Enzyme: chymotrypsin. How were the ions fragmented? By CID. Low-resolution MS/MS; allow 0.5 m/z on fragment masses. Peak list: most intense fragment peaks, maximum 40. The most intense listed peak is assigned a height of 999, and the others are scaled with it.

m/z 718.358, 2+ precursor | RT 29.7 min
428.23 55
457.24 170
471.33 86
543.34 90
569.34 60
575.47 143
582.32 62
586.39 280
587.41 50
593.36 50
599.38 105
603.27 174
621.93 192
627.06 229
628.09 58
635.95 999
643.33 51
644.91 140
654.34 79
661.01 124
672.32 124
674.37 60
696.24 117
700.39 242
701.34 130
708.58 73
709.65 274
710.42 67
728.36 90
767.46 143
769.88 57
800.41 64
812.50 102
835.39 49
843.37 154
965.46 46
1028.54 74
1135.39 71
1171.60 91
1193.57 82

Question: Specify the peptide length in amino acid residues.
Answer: 12 residues in total.

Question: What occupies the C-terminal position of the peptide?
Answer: Phenylalanine, F.

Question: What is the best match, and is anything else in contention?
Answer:
1) NKDLQEDKEAVF (very high, 99%)

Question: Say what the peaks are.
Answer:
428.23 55 ?
457.24 170 ?
471.33 86 b4
543.34 90 ?
569.34 60 ?
575.47 143 ?
582.32 62 b5-NH3
586.39 280 b10 2+
587.41 50 ?
593.36 50 y5
599.38 105 b5
603.27 174 ?
621.93 192 ?
627.06 229 ?
628.09 58 ?
635.95 999 b11 2+
643.33 51 ?
644.91 140 ?
654.34 79 ?
661.01 124 ?
672.32 124 ?
674.37 60 ?
696.24 117 ?
700.39 242 a6
701.34 130 ?
708.58 73 ?
709.65 274 p-H2O 2+
710.42 67 ?
728.36 90 b6
767.46 143 ?
769.88 57 ?
800.41 64 ?
812.50 102 ?
835.39 49 ?
843.37 154 b7
965.46 46 y8
1028.54 74 ?
1135.39 71 ?
1171.60 91 b10
1193.57 82 y10

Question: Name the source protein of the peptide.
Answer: Argininosuccinate lyase (ASL, P04424), residues 322 to 333.

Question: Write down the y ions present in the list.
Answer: y5, y8 and y10.

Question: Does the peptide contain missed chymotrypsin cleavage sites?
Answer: After L4; 1 in total.

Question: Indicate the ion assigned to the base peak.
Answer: The ion at m/z 635.95 is b11 2+, corresponding to the first 11 residues (NKDLQEDKEAV), charge 2+.